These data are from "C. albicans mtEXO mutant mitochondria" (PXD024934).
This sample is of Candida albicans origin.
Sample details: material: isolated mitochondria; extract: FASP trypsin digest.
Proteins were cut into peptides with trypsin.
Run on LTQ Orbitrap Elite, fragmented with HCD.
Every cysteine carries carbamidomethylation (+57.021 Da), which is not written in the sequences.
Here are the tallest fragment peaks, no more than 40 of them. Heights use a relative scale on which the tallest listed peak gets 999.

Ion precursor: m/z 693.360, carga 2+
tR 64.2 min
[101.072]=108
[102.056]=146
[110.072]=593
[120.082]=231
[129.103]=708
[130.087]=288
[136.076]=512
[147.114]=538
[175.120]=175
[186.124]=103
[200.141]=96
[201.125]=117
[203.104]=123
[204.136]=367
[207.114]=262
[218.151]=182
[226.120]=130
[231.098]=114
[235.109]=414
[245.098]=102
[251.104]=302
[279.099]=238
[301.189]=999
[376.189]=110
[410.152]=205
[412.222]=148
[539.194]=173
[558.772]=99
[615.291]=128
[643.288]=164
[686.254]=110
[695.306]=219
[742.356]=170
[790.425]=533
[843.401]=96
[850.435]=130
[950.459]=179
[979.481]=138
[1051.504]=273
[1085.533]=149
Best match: DYLNHVTIEPGK - almost certain
Modified residues: none
Calculated monoisotopic mass: 1384.6987 Da
Share of listed intensity explained: 58%
Bond coverage: 7 of 11
Species: Candida albicans
Precursor neutral mass: 1384.705 Da
Residues the ladder does not order: D1-Y2, L3-H5, I8-E9
Fragment ions:
y1: 147.114
y2: 204.136
y3: 301.189
b2: 279.099
b5: 643.288
b6: 742.356
b7: 843.401
b9: 1085.533
y1-H2O: 129.103
y1-NH3: 130.087
y2-H2O: 186.124
y4-H2O: 412.222
a2: 251.104
a5: 615.291
int. VT: 201.125
imm(E): 102.056
imm(H): 110.072
imm(Y): 136.076